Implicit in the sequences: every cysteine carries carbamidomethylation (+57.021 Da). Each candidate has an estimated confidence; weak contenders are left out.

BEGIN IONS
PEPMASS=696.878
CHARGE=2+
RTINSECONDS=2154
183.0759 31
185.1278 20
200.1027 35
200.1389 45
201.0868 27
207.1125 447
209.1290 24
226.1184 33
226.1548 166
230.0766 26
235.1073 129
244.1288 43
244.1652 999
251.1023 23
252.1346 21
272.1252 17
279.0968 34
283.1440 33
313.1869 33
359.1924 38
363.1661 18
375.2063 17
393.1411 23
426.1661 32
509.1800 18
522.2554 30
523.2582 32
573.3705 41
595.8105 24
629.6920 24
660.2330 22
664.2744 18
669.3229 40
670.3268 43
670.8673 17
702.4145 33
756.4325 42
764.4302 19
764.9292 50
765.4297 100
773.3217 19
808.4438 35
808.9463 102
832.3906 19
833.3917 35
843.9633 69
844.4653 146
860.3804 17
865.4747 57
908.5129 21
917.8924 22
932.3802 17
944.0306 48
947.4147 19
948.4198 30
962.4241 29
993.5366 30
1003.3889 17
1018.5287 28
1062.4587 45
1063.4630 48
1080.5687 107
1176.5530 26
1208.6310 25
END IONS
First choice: ALQSQYETLAIR, probability 0.90
Mods: none
Monoisotopic mass: 1391.7409 Da
Bond coverage: 6 of 11
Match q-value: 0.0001
Organism: Chaetomium thermophilum
Neutral mass: 1391.741 Da
Fragment annotation:
185.1278: b2
313.1869: b3
573.3705: y5
595.8105: y10-H2O++
702.4145: y6
865.4747: y7
993.5366: y8
1080.5687: y9
1208.6310: y10

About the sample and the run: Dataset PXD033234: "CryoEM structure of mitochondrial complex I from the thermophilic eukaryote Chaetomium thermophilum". Taxonomy: Thermochaetoides thermophila. The sample: material: purified mitochondrial complex I. enzyme=trypsin. Instrument and fragmentation method: Orbitrap Fusion Lumos, HCD.